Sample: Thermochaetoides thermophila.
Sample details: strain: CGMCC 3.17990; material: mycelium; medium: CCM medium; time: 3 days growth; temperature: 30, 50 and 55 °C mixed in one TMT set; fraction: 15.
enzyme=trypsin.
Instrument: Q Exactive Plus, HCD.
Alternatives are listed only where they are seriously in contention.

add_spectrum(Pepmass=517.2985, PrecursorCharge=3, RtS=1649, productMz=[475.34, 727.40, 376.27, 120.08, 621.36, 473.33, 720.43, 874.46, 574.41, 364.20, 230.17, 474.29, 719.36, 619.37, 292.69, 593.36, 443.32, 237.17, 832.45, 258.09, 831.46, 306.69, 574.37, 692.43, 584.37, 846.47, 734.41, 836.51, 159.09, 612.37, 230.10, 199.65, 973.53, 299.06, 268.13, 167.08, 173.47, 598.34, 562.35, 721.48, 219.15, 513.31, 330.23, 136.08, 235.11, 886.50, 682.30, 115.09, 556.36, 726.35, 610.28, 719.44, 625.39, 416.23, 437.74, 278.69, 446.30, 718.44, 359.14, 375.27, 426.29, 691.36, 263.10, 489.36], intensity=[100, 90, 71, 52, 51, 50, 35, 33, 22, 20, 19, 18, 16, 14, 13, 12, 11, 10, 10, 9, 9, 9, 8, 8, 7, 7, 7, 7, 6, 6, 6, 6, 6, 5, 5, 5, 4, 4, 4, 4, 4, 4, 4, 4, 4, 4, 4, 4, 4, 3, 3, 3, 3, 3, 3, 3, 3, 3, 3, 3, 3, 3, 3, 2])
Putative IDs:
  [TMT6plex]-IC[Carbamidomethyl]SEIVGWK[TMT6plex] (probable)
Modified residues: a TMT 6/10/11-plex tag on the N-terminus, carbamidomethylation on C2 and a TMT 6/10/11-plex tag on K9
Chemical formula: C65[13C]8H118N14[15N]2O18S
Calculated mass: 1548.8740 Da
Share of listed intensity explained: 16%
Cleavages seen: 5 of 8
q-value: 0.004
Source protein: Protein yippee-like (CTHT_0027340, G0S6Y7)
Location: 75-83
Neutral mass: 1548.874 Da
Order not shown by the fragments: I1-E4
Fragment matches:
376.27 → y1 +K[TMT6plex]
562.35 → y2 +W
619.37 → y3 +G
718.44 → y4 +V
719.36 → b4
691.36 → a4
159.09 → W immonium
230.17 → intact tag